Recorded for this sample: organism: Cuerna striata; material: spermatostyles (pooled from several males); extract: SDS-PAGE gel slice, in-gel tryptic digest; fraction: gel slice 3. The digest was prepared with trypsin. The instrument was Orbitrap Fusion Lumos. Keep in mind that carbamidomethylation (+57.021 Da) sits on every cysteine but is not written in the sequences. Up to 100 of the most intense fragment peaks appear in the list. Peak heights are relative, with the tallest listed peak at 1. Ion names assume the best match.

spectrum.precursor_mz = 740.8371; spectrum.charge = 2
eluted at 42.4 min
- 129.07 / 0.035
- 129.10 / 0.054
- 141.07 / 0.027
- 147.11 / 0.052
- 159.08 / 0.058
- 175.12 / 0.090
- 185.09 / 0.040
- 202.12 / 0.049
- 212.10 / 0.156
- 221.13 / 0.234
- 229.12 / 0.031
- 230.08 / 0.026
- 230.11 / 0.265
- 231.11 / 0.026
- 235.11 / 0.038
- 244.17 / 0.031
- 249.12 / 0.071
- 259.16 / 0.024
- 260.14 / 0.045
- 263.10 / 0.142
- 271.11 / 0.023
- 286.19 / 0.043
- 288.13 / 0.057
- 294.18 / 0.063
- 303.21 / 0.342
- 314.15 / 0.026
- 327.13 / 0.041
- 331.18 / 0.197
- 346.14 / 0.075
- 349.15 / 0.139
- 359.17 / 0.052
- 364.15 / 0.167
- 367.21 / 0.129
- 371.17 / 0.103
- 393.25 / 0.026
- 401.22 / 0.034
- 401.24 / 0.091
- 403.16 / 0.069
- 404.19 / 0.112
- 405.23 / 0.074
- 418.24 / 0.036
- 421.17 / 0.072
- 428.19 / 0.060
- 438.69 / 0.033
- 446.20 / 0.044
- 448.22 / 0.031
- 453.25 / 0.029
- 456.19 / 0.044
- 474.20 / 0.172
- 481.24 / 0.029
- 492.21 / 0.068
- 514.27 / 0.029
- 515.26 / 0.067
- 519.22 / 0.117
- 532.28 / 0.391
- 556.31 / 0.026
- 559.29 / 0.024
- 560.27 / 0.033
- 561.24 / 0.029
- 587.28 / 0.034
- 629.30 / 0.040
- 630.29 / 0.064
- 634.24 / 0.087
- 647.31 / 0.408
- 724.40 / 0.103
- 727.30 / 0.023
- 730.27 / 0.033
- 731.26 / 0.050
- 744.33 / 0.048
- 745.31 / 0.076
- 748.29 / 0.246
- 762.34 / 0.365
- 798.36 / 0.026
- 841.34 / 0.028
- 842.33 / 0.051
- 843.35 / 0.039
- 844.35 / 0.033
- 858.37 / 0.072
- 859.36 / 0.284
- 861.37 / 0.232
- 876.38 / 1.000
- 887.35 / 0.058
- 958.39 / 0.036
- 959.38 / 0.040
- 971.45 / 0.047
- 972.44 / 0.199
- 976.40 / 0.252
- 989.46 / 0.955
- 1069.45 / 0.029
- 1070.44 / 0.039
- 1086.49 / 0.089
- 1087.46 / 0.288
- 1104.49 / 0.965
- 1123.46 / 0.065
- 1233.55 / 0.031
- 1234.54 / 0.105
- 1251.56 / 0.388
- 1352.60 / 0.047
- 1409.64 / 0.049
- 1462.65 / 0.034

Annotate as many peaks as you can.
ion	m/z
y1 +K	147.11
y2 +R	303.21
y3 +D	418.24
y4 +N	532.28
y5 +D	647.31
y6 +D	762.34
y7 +N	876.38
y7++	438.69
y8 +L	989.46
y9 +D	1104.49
y10 +F	1251.56
y11 +T	1352.60
y12 +G	1409.64
b2 +AG	129.07
b3 +T	230.11
b5 +FD	492.21
y1-H2O	129.10
y2-NH3	286.19
y3-NH3	401.22
y4-H2O	514.27
y4-NH3	515.26
y5-H2O	629.30
y5-NH3	630.29
y6-H2O	744.33
y6-NH3	745.31
y7-H2O	858.37
y7-NH3	859.36
y8-H2O	971.45
y8-NH3	972.44
y9-H2O	1086.49
y9-NH3	1087.46
y10-H2O	1233.55
y10-NH3	1234.54
b3-H2O	212.10
b4-H2O	359.17
b5-H2O	474.20
b6-H2O	587.28
a3	202.12
internal-GT-H2O	141.07
internal-GT	159.08
internal-TF-CO	221.13
internal-DL	229.12
internal-ND	230.08
internal-TF-H2O	231.11
internal-FD-CO	235.11
internal-TF	249.12
internal-FD	263.10
internal-TFD-H2O	346.14
internal-TFD	364.15
internal-GTFD	421.17

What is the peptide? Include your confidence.
1. AGTFDLNDDNDRK - secure, 99%

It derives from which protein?
Uncharacterized protein (g.21489, A0A1B6GVQ4, Cuerna arida), residues 92 to 104; number of other genes with the same peptide: 1.

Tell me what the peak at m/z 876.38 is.
The ion at m/z 876.38 is y7, corresponding to the last 7 residues (NDDNDRK), charge 1+.

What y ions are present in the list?
y1, y2, y3, y4, y5, y6, y7, y8, y9, y10, y11 and y12.

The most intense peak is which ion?
m/z 876.38 is due to y7, that is, the last 7 residues (NDDNDRK), charge 1+.